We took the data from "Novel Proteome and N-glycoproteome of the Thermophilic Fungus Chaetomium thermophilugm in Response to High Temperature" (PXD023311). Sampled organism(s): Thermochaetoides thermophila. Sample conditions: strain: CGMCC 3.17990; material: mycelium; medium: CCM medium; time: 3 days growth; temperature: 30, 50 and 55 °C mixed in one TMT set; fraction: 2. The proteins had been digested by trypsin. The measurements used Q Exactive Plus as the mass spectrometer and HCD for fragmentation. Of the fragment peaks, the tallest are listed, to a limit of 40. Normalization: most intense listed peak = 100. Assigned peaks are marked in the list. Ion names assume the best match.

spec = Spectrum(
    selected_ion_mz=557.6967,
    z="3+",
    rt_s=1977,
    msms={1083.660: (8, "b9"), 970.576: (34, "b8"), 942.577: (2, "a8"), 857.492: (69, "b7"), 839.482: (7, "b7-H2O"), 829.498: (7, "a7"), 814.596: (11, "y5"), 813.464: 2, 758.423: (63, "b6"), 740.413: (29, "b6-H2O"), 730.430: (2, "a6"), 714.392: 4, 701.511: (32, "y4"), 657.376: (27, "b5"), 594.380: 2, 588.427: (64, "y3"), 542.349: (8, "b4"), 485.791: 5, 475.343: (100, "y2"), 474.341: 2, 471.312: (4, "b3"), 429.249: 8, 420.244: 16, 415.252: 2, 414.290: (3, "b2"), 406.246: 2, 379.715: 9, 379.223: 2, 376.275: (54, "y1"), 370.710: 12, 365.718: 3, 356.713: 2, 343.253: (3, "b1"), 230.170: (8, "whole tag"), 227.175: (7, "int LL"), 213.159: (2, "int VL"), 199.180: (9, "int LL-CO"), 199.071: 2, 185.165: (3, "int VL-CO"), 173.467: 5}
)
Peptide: [TMT6plex]-LAGADTVLLIVK[TMT6plex]
P(correct): 99%
Other possibilities: nothing close
PTMs: a TMT 6/10/11-plex tag on the N-terminus and a TMT 6/10/11-plex tag on K12 | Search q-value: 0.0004 | Measured neutral mass: 1670.068 Da | Residues whose order the peaks leave open: none